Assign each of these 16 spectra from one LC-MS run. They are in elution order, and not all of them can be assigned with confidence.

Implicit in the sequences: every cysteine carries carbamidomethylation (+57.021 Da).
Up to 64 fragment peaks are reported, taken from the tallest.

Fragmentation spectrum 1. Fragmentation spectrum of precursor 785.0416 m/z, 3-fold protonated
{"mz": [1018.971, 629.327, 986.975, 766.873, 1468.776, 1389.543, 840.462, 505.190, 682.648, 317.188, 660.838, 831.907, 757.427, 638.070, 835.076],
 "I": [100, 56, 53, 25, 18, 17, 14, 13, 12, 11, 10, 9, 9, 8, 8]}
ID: TSKPYDEPDGPYVM(+15.99)KPVEER (probable, 90%)
Ion assignments:
mz,ion
317.188,b3
629.327,y5
660.838,y11++
757.427,y6
766.873,y13++
840.462,y7-CH4SO
986.975,y17-CH4SO++
1018.971,y17++

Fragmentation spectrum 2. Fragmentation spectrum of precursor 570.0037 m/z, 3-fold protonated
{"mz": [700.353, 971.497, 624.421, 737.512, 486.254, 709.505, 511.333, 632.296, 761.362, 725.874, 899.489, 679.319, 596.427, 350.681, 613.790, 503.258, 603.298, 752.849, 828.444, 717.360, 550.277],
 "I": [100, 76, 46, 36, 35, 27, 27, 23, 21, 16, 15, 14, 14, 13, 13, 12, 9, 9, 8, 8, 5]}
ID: RLGAIIIPNKEEAQR (probable, 90%)
Ion assignments:
mz,ion
486.254,y8++
503.258,y4
511.333,b5
596.427,a6
624.421,b6
632.296,y5
737.512,b7
971.497,y8

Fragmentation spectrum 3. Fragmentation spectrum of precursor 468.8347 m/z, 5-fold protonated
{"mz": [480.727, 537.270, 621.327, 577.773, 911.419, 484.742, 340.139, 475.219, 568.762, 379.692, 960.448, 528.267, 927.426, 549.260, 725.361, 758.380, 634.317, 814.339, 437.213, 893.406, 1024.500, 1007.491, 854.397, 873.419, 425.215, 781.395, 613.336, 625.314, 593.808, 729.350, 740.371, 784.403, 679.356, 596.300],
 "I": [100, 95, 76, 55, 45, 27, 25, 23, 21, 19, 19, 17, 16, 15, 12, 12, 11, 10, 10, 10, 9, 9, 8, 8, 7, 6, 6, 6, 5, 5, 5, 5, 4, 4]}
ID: KDPGSKPEEEGLLSDHPYVDK (probable, 90%)
Ion assignments:
mz,ion
379.692,y6++
437.213,y7++
475.219,int. PYVD
480.727,y8++
484.742,b9++
528.267,b15+++
537.270,y9++
549.260,b10++
568.762,b11-H2O++
577.773,b11++
593.808,y10++
596.300,b6-NH3
613.336,b6
621.327,y5
625.314,b12-H2O++
634.317,b12++
725.361,b14-H2O++
740.371,y6-H2O
758.380,y6
873.419,y7
960.448,y8

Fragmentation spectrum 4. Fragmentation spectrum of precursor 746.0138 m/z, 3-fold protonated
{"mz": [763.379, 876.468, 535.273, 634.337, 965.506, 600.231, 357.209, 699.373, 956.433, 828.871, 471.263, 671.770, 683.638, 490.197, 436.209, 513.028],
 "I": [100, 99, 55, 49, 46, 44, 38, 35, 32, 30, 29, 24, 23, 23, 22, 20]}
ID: EKVPDNASDQEM(+15.99)LEVVM(+15.99)NR (probable, 90%)
Ion assignments:
mz,ion
357.209,b3
535.273,y4
600.231,int. PDNASD
634.337,y5
671.770,b12-H2O++
763.379,y6
876.468,y7
956.433,b9

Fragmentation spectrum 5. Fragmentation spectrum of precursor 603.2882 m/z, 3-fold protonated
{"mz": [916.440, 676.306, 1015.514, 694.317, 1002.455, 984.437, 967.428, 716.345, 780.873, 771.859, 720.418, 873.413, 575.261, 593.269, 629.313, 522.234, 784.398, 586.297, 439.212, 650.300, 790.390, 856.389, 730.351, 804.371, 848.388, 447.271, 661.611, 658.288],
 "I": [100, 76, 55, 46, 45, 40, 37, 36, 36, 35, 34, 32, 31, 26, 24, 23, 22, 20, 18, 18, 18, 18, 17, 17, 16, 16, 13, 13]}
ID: unknown

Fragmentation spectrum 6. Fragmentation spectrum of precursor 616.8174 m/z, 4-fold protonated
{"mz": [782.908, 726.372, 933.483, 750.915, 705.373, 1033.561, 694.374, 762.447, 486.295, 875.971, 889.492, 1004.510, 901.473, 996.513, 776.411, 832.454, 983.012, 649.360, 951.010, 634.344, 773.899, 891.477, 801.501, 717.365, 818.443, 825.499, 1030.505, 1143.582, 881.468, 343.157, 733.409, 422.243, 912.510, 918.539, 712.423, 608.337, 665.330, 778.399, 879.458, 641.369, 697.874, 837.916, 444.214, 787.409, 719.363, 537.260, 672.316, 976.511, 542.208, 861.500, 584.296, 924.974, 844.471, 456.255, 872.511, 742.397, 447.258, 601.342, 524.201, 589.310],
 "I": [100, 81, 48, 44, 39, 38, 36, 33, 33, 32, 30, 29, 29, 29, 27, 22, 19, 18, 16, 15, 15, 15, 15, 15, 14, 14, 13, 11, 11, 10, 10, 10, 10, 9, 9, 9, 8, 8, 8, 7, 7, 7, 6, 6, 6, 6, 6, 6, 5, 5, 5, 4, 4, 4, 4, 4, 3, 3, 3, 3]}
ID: LQEEVDSVIGDRFPTIQDM(+15.99)KK (secure, 99%)
Ion assignments:
mz,ion
422.243,y3
537.260,y4
665.330,y5
694.374,y12-CH4SO++
717.365,y12-H2O++
726.372,y12++
750.915,y13-CH4SO++
773.899,y13-H2O++
778.399,y6
782.908,y13++
832.454,y14++
875.971,y15++
879.458,y7
901.473,y16-CH4SO++
912.510,y8-CH4SO
924.974,y16-NH3++
933.483,y16++
951.010,y17-CH4SO++
976.511,y8
983.012,y17++

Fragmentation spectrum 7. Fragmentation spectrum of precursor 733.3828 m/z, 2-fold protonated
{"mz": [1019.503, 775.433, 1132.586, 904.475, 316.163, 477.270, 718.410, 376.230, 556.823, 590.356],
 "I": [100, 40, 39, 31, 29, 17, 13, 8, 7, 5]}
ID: VSFLDEGGAITAASK (secure, 99%)
Ion assignments:
mz,ion
316.163,b3-H2O
477.270,y5
590.356,y6
718.410,y8
775.433,y9
904.475,y10
1019.503,y11
1132.586,y12

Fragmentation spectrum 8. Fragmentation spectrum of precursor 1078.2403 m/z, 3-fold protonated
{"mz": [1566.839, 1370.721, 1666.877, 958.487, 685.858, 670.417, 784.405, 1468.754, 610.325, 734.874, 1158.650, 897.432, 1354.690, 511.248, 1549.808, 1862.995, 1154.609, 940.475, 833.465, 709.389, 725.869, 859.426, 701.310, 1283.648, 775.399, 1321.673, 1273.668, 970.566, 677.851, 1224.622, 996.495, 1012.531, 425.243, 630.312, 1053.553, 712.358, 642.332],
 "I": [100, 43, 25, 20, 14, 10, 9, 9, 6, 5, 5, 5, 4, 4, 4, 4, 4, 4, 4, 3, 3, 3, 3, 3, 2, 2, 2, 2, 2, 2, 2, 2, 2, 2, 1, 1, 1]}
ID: SKEVDATQVPVEANVVPVPDSTSNVPVVEVK (probable, 90%)
Ion assignments:
mz,ion
425.243,int. VPVE
610.325,int. PVEANV
630.312,b6
642.332,b12++
670.417,y6
677.851,b13++
685.858,y13++
725.869,b14-H2O++
734.874,b14++
775.399,b15-H2O++
784.405,b15++
833.465,y16++
859.426,b8
940.475,b9-H2O
958.487,b9
970.566,y9
1154.609,b11
1158.650,y11
1273.668,y12
1283.648,b12
1321.673,b26-H2O++
1354.690,b13
1370.721,y13
1468.754,b14
1549.808,b15-H2O
1566.839,y15
1666.877,b16
1862.995,b18

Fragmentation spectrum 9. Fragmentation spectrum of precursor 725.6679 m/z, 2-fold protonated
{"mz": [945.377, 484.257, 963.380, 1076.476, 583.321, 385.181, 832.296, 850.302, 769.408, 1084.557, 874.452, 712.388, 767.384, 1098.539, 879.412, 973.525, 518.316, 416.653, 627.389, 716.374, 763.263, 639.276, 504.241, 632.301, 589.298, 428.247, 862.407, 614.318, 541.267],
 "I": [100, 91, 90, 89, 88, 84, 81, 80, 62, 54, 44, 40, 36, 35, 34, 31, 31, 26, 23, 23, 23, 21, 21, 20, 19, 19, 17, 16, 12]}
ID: not identified

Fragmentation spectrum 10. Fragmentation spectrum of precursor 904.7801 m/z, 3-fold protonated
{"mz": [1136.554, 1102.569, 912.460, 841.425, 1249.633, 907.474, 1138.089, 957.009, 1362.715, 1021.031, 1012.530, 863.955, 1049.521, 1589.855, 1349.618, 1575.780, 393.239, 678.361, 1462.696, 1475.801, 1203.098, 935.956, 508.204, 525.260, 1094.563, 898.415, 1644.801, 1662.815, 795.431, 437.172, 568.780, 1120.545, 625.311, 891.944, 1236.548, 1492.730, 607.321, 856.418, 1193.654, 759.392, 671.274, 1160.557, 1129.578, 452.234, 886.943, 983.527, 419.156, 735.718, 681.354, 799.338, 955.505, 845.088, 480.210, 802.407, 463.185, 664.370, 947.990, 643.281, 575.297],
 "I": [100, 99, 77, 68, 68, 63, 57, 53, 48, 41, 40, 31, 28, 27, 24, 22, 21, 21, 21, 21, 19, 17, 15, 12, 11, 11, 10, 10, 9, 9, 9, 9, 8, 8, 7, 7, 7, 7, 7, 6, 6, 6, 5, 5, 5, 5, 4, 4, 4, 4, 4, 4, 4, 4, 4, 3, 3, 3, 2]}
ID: unassigned

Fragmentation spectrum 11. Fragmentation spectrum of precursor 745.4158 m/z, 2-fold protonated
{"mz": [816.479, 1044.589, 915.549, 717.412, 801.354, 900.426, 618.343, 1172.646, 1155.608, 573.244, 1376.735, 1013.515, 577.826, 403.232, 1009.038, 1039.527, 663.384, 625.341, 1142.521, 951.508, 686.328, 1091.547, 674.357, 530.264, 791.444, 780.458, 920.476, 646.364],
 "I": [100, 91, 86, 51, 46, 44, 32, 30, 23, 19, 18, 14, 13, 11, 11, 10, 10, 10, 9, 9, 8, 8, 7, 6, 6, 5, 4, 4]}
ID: LGFQEVVVCGILR (uncertain, 50%); LGFQEVVVCGLLR (uncertain, 50%)
Ion assignments under the best match:
mz,ion
577.826,y10-H2O++
618.343,y5
674.357,b6
717.412,y6
816.479,y7
915.549,y8
1044.589,y9
1155.608,y10-NH3
1172.646,y10
1376.735,y12

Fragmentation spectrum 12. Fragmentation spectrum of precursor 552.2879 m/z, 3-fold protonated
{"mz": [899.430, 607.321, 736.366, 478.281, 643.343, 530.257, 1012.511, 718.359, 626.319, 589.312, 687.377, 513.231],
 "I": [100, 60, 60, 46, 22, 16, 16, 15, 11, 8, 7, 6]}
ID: SSLQNLLYEEGVFR (probable, 90%)
Ion assignments:
mz,ion
478.281,y4
513.231,b5-NH3
530.257,b5
589.312,y5-H2O
607.321,y5
626.319,b6-NH3
643.343,b6
718.359,y6-H2O
736.366,y6
899.430,y7
1012.511,y8

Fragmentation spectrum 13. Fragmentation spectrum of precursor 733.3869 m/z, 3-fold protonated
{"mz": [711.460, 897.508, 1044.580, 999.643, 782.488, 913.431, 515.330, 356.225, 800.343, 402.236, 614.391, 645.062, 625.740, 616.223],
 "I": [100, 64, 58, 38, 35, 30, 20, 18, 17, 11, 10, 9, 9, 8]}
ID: ALGEAQDDILQFDAPVLINR (probable, 90%)
Ion assignments:
mz,ion
356.225,y6++
515.330,y4
614.391,y5
711.460,y6
782.488,y7
800.343,b8
897.508,y8
913.431,b9
1044.580,y9

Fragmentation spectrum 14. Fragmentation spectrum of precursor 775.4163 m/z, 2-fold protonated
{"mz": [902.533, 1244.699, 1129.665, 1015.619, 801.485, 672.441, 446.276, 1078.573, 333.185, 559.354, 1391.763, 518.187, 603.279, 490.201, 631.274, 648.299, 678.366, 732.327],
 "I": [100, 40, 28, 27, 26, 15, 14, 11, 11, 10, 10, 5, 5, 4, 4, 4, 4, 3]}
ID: SAFDNLTELLIASR (secure, 99%)
Ion assignments:
mz,ion
333.185,y3
446.276,y4
518.187,b5-NH3
559.354,y5
631.274,b6-NH3
648.299,b6
672.441,y6
732.327,b7-NH3
801.485,y7
902.533,y8
1015.619,y9
1129.665,y10
1244.699,y11
1391.763,y12

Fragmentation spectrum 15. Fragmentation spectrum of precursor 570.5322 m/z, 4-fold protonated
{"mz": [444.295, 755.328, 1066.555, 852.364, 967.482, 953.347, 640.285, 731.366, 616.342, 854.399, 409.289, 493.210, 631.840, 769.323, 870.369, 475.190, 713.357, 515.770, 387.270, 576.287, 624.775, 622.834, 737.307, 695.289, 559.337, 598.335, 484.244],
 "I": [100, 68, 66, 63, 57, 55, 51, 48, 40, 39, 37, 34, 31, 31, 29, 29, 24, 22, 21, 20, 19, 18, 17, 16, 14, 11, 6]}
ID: no reliable match

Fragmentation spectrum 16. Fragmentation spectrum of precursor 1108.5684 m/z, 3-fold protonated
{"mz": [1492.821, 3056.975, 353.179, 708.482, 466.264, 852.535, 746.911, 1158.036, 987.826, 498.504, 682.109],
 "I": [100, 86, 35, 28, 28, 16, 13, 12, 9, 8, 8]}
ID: (-17.03)-QQLLYPTWSATVEETTPGGSNIDGSPPLLIR (uncertain, 60%)
Ion assignments:
mz,ion
353.179,b3
466.264,b4
708.482,y6
746.911,y15++
852.535,y8
1492.821,y15

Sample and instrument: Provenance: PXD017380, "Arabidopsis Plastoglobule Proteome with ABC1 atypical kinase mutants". Origin (species): Arabidopsis thaliana. Protein cleavage by trypsin. Run on Q Exactive.